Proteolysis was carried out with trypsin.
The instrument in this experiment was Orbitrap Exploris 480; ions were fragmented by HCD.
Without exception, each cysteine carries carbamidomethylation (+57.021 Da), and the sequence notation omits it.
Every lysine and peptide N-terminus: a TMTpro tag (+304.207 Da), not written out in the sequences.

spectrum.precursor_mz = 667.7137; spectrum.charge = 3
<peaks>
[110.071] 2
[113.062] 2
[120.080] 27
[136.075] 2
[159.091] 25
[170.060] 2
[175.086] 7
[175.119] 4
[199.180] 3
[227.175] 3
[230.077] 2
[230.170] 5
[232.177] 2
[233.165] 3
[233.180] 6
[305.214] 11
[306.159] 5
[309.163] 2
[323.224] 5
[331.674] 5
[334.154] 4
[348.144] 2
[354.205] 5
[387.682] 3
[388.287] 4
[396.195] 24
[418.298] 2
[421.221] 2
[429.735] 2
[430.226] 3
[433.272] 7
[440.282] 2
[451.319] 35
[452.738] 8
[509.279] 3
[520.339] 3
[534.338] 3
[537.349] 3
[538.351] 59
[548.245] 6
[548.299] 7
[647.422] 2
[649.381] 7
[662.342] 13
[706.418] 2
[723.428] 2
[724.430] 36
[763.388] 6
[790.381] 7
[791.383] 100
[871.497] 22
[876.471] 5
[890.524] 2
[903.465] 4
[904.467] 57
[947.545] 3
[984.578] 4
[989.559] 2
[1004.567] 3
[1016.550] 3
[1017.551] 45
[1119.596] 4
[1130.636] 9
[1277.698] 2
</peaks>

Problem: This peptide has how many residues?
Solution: The peptide has 11 residues.

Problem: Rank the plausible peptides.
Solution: QDNEILIFWSK
P(correct): 99%

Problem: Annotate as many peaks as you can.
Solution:
b4 791.383
y2 538.351
b5 904.467
b6 1017.551
y3 724.430
y1 451.319
imm(F) 120.080
imm(W) 159.091
y4 871.497
b3 662.342
whole tag 305.214
b7 1130.636
b2 548.299
b1 433.272
a4 763.388
internal FW-CO 306.159
a5 876.471
y3-NH3++ 354.205
y5 984.578
internal FW 334.154
internal IL-CO 199.180
internal IL 227.175
y2-H2O 520.339
a6 989.559
b8 1277.698
internal DN 230.077
y3-H2O 706.418

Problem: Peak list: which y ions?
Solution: y1, y2, y3, y4 and y5.

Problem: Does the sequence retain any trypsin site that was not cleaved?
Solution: The peptide contains none.